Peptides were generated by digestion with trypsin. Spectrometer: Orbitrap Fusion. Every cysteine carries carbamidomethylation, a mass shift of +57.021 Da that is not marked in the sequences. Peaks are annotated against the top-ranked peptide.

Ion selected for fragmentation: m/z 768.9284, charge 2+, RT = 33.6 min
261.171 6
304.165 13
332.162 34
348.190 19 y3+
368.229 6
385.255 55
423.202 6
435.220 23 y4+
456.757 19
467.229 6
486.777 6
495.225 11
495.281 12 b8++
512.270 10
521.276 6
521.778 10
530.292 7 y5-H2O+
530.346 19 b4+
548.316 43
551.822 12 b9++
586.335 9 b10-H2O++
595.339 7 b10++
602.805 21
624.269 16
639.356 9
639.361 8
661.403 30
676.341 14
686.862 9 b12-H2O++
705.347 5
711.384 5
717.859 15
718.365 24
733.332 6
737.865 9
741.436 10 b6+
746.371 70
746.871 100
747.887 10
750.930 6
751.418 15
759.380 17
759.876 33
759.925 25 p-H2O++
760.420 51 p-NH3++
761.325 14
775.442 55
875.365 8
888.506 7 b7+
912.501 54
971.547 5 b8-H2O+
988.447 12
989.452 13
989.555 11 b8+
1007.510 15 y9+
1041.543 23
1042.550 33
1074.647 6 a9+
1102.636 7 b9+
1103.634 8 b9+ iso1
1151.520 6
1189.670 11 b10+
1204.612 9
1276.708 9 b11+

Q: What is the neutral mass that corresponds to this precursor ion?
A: 1535.842 Da, the result of (m/z minus 1.00728) times 2.

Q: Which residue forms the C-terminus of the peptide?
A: Lysine (K).

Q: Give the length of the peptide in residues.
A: Its length is 13 residues.

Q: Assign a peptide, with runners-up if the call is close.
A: {"FIIRPNFTLSSNK": "99%"}

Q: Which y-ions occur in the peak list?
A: y3, y4 and y9.

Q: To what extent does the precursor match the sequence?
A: Computed m/z 768.9303, giving -2.4 ppm error.

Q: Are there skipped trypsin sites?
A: No site was missed.